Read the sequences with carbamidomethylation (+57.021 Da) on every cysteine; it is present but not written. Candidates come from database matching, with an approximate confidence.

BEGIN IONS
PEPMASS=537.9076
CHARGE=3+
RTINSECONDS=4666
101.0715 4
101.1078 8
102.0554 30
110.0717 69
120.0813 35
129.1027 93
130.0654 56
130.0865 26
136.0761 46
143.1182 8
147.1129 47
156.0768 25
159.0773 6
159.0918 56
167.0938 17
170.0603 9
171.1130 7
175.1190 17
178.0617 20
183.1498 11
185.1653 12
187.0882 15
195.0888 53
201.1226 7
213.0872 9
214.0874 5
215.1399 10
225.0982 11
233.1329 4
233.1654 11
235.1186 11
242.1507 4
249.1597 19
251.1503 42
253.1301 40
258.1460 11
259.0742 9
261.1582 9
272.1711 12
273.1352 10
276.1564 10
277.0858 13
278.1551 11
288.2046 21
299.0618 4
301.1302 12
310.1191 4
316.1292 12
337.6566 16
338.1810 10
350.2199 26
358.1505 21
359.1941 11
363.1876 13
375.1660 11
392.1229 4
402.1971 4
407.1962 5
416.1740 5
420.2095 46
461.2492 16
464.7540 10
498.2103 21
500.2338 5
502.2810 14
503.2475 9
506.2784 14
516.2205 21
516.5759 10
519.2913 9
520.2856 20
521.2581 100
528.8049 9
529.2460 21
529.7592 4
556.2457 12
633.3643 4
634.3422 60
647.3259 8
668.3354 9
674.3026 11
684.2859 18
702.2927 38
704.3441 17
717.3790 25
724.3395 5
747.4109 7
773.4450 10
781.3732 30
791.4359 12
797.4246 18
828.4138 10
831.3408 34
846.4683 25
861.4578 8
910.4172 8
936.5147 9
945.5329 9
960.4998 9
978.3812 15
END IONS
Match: GHYGTWEM(+15.99)ITGSEK (confidence 99%)
Bonds covered: 11 of 13
Observed mass: 1610.701 Da
Residues whose order the peaks leave open: G1-H2, G4-T5
Peak identities: K immonium 101.1078, E immonium 102.0554, H immonium 110.0717, y_1-H2O 129.1027, y_1-NH3 130.0865, Y immonium 136.0761, y_1 147.1129, internal-GT 159.0773, W immonium 159.0918, a_2 167.0938, b_2 195.0888, internal-IT 215.1399, y_2-H2O 258.1460, internal-EM(+15.99)-H2O 259.0742, internal-HY-CO 273.1352, y_2 276.1564, internal-EM(+15.99) 277.0858, internal-HY 301.1302, internal-WE 316.1292, b_3 358.1505, internal-ITGS 359.1941, y_3 363.1876, y_4-H2O 402.1971, b_7 2+ 416.1740, y_4 420.2095, b_5-H2O 498.2103, y_5-H2O 503.2475, b_5 516.2205, parent-CH4SO 3+ 516.5759, y_5 521.2581, y_6 634.3422, a_6 674.3026, b_6-H2O 684.2859, b_6 702.2927, y_7-CH4SO 717.3790, y_7 781.3732, b_7 831.3408, y_8 910.4172, b_8 978.3812

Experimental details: Sample details: organism: Gallus gallus; fraction: high-pH fraction 7. Digested with trypsin. Setup: Q Exactive, HCD.